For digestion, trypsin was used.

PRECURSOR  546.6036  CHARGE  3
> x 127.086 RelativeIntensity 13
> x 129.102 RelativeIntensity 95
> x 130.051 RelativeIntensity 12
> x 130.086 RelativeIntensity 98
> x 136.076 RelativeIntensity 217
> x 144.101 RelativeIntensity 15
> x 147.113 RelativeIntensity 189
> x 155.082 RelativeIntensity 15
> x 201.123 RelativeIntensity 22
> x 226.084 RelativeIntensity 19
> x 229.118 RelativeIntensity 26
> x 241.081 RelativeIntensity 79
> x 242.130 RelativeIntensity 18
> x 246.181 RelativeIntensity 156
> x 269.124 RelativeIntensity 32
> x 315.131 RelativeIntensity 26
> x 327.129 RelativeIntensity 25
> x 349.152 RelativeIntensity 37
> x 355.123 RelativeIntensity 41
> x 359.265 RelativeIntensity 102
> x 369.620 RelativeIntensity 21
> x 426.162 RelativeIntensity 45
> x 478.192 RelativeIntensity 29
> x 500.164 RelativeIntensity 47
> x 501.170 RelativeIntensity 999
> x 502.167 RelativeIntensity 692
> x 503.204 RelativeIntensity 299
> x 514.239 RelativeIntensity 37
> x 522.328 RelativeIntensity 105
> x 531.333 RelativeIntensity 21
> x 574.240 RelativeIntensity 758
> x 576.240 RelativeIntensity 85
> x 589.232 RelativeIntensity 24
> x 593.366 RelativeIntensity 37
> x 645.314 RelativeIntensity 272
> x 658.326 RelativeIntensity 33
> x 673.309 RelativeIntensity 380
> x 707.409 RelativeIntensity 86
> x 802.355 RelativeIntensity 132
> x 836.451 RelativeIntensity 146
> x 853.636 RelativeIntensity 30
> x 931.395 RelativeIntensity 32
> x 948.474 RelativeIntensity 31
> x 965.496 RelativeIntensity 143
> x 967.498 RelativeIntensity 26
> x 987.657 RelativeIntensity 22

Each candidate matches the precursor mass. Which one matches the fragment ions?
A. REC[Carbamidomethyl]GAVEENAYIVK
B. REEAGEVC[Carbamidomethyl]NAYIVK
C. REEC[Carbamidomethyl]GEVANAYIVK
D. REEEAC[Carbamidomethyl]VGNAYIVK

A (REC[Carbamidomethyl]GAVEENAYIVK). Matching b and y ions: 13 for A, 7 for B, 7 for C and 7 for D.

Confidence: secure
What each peak is: y1 (147.113), y2 (246.181), y3 (359.265), y4 (522.328), y5 (593.366), y6 (707.409), y7 (836.451), y8 (965.496), b4 (503.204), b5 (574.240), b6 (673.309), b7 (802.355), b8 (931.395), y1-H2O (129.102), y1-NH3 (130.086), y8-NH3 (948.474), b2-NH3 (269.124), a6 (645.314), internal VE-CO (201.123), internal VE (229.118), internal ENA (315.131), internal NAY (349.152), internal ENAY (478.192), imm. Y (136.076)